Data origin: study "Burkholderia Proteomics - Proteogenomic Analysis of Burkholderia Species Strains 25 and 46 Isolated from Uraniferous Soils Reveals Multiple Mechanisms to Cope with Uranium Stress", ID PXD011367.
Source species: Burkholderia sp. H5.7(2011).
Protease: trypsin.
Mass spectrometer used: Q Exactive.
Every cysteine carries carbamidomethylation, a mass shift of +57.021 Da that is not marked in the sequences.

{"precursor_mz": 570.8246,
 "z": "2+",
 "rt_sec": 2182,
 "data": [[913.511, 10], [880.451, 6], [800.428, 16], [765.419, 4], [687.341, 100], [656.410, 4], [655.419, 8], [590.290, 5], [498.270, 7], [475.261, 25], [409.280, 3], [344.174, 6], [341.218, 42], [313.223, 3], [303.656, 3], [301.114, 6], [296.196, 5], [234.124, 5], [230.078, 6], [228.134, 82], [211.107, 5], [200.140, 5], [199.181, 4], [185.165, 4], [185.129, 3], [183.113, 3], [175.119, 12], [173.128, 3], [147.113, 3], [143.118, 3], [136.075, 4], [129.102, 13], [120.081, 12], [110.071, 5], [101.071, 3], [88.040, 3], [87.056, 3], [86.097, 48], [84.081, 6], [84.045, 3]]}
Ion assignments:
175.119 y1
475.261 y5
590.290 y6
687.341 y7
344.174 y7++
800.428 y8
913.511 y9
228.134 b2
341.218 b3
211.107 b2-NH3
200.140 a2
313.223 a3
230.078 int. DGG
86.097 L/I immonium
87.056 N immonium
88.040 D immonium
Top candidate: LNIIPDGGVSR
Est. probability: 99%
Could also be: none
Modified residues: none | Chemical formula: C49H85N15O16 | Error: +4.2 ppm | Backbone bonds with an ion: 6 of 10 | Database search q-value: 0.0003